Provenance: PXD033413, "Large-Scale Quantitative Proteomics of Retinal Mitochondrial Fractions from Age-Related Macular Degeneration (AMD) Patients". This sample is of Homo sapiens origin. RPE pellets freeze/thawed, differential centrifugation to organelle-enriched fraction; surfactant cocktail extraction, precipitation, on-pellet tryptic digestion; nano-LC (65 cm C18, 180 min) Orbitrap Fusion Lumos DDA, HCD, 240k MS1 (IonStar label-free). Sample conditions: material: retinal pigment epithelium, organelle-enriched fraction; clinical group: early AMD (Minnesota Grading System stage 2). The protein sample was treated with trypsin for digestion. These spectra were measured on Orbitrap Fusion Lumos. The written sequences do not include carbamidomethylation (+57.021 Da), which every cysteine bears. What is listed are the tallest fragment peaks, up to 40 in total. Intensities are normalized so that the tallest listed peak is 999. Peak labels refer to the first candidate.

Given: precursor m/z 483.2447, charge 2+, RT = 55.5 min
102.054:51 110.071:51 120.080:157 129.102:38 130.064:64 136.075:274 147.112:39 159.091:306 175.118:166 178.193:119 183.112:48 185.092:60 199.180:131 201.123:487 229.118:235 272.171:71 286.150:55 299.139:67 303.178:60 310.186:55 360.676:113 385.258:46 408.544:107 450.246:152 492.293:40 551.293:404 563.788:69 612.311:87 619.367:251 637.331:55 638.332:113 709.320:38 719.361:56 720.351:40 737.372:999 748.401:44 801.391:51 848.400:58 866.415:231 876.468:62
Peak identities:
| m/z | ion |
|---|---|
| 102.054 | immonium E |
| 120.080 | immonium F |
| 159.091 | immonium W |
| 175.118 | y1 |
| 201.123 | a2 |
| 229.118 | b2 |
| 286.150 | y2-NH3 |
| 303.178 | y2 |
| 360.676 | y5-NH3^2 |
| 450.246 | y3 |
| 551.293 | y4 |
| 719.361 | y5-H2O |
| 720.351 | y5-NH3 |
| 737.372 | y5 |
| 848.400 | y6-H2O |
| 866.415 | y6 |
Assignment: VEWTFQR
Match probability: 99%
Competing matches: none in contention
Calculated monoisotopic mass: 964.4767 Da
Mass error: -1.9 ppm
Intensity explained: 64%
Protein match: Semaphorin-3B (SEMA3B, Q13214)
Neutral mass: 964.475 Da
Stretches of unproven order: none